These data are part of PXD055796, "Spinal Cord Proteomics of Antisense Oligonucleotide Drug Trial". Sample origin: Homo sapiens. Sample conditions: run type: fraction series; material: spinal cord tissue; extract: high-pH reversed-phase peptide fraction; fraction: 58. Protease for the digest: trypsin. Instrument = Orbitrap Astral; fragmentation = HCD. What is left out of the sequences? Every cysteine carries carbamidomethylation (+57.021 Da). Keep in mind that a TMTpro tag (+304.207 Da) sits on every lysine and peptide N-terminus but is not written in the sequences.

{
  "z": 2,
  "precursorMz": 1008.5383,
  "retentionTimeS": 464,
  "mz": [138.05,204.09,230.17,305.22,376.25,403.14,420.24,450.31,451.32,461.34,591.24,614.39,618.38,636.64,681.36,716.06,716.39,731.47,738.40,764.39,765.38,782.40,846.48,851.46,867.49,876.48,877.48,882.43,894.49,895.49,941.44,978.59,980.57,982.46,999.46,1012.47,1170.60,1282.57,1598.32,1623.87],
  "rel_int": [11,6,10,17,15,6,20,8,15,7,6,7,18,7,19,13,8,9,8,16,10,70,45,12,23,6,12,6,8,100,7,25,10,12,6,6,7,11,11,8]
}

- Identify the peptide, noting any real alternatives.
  {"ALELDPDNETYK": "99%"}

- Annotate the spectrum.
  {"intact tag": 305.22, "b(1)": 376.25, "y(1)": 451.32, "a(2)": 461.34, "y(2)": 614.39, "b(3)": 618.38, "b(4)": 731.47, "y(10) 2+": 764.39, "b(5)": 846.48, "y(7)": 1170.60}

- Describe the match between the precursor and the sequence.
  Error -4.4 ppm vs. calculated m/z 1008.5427.

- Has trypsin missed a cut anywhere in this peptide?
  There are none.